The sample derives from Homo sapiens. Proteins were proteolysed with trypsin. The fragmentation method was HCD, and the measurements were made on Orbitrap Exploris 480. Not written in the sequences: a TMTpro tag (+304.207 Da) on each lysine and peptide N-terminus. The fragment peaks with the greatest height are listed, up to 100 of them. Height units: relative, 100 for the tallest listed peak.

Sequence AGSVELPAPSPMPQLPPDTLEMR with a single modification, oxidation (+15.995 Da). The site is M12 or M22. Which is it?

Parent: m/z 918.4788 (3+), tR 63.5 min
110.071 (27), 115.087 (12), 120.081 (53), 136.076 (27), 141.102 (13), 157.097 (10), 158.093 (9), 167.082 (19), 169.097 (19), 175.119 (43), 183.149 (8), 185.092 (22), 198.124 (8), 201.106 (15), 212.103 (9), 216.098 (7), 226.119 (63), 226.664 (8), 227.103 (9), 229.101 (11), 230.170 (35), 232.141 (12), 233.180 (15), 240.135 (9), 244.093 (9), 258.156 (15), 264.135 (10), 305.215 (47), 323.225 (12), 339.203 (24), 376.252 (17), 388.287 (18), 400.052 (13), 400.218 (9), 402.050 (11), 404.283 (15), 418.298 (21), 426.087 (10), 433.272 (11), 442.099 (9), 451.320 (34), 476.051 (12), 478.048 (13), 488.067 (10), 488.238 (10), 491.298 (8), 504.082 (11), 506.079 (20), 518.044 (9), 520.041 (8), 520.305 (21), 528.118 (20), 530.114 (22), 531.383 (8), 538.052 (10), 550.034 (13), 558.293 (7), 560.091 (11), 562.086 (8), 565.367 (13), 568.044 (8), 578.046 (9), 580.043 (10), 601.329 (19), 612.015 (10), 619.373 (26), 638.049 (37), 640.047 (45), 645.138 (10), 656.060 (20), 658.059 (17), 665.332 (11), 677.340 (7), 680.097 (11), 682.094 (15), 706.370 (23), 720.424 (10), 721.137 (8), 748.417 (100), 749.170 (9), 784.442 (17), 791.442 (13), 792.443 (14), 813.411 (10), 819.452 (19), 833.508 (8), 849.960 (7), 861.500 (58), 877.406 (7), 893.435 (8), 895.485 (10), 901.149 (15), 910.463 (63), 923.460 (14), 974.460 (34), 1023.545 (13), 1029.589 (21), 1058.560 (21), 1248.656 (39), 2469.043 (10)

It sits on M22: AGSVELPAPSPMPQLPPDTLEM(ox)R. y5 at 665.332, y7 at 877.406 and y8 at 974.460 will fit M22 but will not fit M12.

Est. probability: 99%
Labelled peaks:
b5	748.417
y8-CH4SO	910.463
b6	861.500
tag ion	305.215
y1	175.119
y11-CH4SO	1248.656
y8	974.460
b4	619.373
b3	520.305
b8	1029.589
y5-CH4SO	601.329
b1	376.252
y2-CH4SO	258.156
y9-CH4SO	1023.545
b2	433.272
y5	665.332
y7-CH4SO	813.411
a5	720.424
y1-NH3	158.093
a6	833.508
y7	877.406